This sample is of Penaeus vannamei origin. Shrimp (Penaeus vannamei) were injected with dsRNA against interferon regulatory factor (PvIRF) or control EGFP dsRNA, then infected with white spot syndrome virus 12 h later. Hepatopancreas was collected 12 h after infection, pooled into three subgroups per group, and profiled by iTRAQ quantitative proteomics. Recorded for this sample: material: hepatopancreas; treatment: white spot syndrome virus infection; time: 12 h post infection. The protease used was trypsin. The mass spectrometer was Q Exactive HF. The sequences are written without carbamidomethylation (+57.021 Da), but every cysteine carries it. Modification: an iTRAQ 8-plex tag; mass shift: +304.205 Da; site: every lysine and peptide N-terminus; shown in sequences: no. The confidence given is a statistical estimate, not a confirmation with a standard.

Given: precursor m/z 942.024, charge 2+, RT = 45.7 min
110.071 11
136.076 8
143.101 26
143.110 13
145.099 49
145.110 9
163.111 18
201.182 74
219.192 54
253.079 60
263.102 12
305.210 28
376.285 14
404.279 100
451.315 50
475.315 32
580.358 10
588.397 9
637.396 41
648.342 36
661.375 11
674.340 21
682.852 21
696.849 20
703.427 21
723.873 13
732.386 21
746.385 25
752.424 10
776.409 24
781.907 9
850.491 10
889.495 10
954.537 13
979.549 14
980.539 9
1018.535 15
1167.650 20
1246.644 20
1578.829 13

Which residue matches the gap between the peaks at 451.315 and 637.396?
Peak-to-peak difference 186.081; matches tryptophan (W), residue mass 186.079.

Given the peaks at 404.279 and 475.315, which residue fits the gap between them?
The spacing comes out at 71.036. That corresponds to alanine (A), residue mass 71.037.

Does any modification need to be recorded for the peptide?
The answer is no.

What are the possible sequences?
{"VAGEDLEIDWK": "99%"}

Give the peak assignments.
451.315 y1 +K, 637.396 y2 +W, 752.424 y3 +D, 404.279 b1 +V, 475.315 b2 +A, 661.375 b4 +GE, 776.409 b5 +D, 889.495 b6 +L, 1018.535 b7 +E, 1246.644 b9 +ID, 376.285 a1, 305.210 tag ion

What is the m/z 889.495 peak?
The ion b6 gives the peak at m/z 889.495; it corresponds to the first 6 residues (VAGEDL), charge 1+.

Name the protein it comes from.
Calpain B (C7M84_022082, A0A3R7NE38), residues 533 to 543.

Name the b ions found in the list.
b1, b2, b4, b5, b6, b7 and b9.

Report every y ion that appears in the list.
y1, y2 and y3.